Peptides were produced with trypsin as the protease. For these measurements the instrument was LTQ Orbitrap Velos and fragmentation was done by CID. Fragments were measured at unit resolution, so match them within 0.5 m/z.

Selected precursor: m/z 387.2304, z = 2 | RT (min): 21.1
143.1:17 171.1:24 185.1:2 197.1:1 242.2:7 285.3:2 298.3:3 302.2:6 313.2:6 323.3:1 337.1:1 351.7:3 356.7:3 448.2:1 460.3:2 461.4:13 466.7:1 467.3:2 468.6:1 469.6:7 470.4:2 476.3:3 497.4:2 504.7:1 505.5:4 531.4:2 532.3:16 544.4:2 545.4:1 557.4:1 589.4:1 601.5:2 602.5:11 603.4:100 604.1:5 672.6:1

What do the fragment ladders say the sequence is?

A neutral mass of 772.446 Da follows from the precursor at m/z 387.2304 with charge 2+.

y ions read from the C-terminal end; the starting point is water plus a proton (19.018):
y? 185.1: +166.1 = a gap of unknown composition
y? 298.3: +113.2 = L/I
y? 461.4: +163.1 = Y
y? 532.3: +70.9 = A
y? 603.4: +71.1 = A
From the end of the y ladder to the whole peptide (MH+): 170.1 = perhaps A + V, or G + L/I (order unknown)

Here is the b series, read from the N-terminus and starting from a proton (1.007):
b2 171.1: +170.1 = perhaps A + V, or G + L/I (order unknown)
b3 242.2: +71.1 = A
b4 313.2: +71.0 = A
b5 476.3: +163.1 = Y
b6 589.4: +113.1 = L/I
Beyond the last b ion, up to the whole peptide (MH+, less water): 166.0 = a gap of unknown composition

These steps get as far as (170.1 Da)AAYL(166.1 Da), leaving the gaps open. Read L as L or I.

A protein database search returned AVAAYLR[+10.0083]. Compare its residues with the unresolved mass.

AV weighs 170.106, for the gap of 170.1.
R[+10.0083] weighs 166.109, for the gap of 166.1.
Its calculated mass is 772.447 Da, and the precursor gives 772.446.

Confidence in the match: 0.99
Annotation: y1 = 185.1, y2 = 298.3, y3 = 461.4, y4 = 532.3, y5 = 603.4, y5^2 = 302.2, y6^2 = 351.7, b2 = 171.1, b3 = 242.2, b4 = 313.2, b5 = 476.3, b6 = 589.4, a2 = 143.1, a4 = 285.3